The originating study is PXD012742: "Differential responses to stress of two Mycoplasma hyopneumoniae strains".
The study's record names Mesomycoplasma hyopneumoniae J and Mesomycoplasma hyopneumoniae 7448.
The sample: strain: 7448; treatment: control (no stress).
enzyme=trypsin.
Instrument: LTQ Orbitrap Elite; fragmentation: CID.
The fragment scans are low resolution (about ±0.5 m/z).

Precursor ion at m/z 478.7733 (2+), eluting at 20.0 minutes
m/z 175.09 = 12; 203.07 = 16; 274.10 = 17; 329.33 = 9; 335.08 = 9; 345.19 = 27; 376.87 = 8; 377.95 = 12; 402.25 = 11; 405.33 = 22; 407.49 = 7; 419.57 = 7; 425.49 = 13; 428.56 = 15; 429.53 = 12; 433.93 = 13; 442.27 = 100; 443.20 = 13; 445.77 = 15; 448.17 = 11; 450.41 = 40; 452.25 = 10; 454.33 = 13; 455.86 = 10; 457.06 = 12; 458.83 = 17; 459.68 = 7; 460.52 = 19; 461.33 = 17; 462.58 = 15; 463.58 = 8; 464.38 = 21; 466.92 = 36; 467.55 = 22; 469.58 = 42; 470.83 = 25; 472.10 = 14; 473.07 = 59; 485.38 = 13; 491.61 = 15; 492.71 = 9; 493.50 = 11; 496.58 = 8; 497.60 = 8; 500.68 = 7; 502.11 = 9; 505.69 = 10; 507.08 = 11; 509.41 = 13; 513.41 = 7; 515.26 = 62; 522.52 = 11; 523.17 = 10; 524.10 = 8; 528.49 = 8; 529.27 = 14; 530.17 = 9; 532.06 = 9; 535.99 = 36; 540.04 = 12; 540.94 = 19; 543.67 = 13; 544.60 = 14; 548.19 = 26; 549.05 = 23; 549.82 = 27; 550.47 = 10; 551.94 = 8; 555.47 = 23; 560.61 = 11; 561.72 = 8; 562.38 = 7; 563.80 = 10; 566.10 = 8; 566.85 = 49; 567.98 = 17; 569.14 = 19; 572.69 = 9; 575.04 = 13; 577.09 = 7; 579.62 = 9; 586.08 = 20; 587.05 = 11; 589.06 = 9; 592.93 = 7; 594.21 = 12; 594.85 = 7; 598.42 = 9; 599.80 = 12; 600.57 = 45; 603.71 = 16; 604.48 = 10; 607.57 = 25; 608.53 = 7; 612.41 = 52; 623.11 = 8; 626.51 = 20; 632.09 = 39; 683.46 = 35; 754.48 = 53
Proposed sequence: AMAAGIPGIR
Assignment confidence: 99%
Modifications: none
Calculated mass: 955.5273 Da
Error: +4.9 ppm
Bond coverage: 5 of 9
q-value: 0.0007
Organism: Mesomycoplasma hyopneumoniae
Fragment ions: 175.09 = a2 or y1 | 203.07 = b2 | 274.10 = b3 | 345.19 = b4 or y3 | 402.25 = b5 | 442.27 = y4 | 443.20 = y4 13C | 469.58 = p-18^2 | 515.26 = b6 | 555.47 = y5 | 612.41 = y6 | 683.46 = y7 | 754.48 = y8